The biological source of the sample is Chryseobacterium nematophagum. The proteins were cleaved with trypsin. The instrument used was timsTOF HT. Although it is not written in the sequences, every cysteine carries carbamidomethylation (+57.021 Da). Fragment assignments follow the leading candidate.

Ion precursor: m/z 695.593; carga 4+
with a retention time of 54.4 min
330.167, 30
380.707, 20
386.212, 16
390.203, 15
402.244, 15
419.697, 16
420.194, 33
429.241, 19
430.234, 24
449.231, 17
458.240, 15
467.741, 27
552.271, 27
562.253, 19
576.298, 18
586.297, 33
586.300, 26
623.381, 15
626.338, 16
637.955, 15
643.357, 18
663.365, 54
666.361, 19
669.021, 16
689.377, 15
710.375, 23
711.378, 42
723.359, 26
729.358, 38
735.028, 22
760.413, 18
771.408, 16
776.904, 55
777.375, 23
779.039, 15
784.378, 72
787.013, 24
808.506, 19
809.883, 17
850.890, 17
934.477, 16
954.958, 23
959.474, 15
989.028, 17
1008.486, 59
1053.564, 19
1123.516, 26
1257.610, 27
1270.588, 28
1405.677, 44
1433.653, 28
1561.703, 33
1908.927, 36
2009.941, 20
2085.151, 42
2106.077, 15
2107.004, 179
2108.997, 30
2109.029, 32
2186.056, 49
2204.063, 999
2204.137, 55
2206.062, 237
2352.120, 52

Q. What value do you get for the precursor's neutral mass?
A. By the relation M = (m/z − 1.00728) × 4, M is 2778.343 Da.

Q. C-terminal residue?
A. It is arginine (R).

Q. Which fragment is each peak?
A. internal SLE = 330.167, internal LEF = 390.203, y6++ = 419.697, b4 = 429.241, y9++ = 562.253, b5 = 576.298, y4 = 586.297, internal PPTPIH = 643.357, y5 = 723.359, y19+++ = 784.378, y15++ = 954.958, y8 = 1008.486, y9 = 1123.516, y10 = 1270.588, y11 = 1433.653, y12 = 1561.703, y15 = 1908.927, y16 = 2009.941, y17 = 2107.004, y18-H2O = 2186.056, y18 = 2204.063

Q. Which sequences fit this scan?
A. VSLEFPPTPIHQYFN[Deamidated]GIDHFYTR
Confidence: 0.99

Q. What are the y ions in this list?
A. y4, y5, y6, y8, y9, y10, y11, y12, y15, y16, y17, y18 and y19.

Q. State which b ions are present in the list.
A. b4 and b5.

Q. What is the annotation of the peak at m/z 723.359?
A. The ion y5 gives the peak at m/z 723.359; it corresponds to the last 5 residues (HFYTR), charge 1+.